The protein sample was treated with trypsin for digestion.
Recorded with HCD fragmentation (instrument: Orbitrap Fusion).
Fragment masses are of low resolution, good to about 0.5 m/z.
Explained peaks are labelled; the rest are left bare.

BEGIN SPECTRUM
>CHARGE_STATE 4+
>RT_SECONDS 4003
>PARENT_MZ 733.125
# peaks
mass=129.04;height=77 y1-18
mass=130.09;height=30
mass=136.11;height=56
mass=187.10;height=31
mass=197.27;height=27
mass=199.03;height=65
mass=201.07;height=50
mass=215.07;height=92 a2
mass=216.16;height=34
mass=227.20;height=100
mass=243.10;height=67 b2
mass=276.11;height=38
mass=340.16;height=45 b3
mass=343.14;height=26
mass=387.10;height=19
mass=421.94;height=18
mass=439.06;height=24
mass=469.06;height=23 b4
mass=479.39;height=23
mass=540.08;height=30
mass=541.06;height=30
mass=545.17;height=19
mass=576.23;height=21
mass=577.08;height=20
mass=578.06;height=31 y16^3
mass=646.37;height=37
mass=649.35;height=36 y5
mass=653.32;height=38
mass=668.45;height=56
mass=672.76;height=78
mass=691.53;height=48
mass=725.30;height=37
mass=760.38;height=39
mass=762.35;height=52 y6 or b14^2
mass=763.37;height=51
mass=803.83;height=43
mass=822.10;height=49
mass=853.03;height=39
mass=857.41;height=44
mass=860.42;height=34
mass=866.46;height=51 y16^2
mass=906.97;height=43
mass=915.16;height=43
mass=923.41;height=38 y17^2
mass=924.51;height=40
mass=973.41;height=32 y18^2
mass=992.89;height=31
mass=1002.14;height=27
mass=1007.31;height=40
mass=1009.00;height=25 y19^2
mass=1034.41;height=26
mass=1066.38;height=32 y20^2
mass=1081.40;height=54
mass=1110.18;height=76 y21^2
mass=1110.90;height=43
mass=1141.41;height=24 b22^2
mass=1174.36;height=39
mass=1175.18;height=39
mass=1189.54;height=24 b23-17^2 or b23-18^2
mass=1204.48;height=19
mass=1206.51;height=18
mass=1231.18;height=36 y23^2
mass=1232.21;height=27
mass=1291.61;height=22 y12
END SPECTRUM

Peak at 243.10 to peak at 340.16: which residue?
The step is 97.06; proline (P) has residue mass 97.05 and matches it.

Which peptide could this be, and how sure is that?
IEPELESDATITSHDGSTNGLINFIKK [secure, 99%]

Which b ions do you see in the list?
b2, b3, b4 and b22.

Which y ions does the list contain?
y5, y12, y16, y17, y18, y19, y20, y21 and y23.

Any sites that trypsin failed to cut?
1, located after K26.

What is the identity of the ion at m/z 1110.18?
m/z 1110.18: y21^2, the last 21 residues (SDATITSHDGSTNGLINFIKK), charge 2+.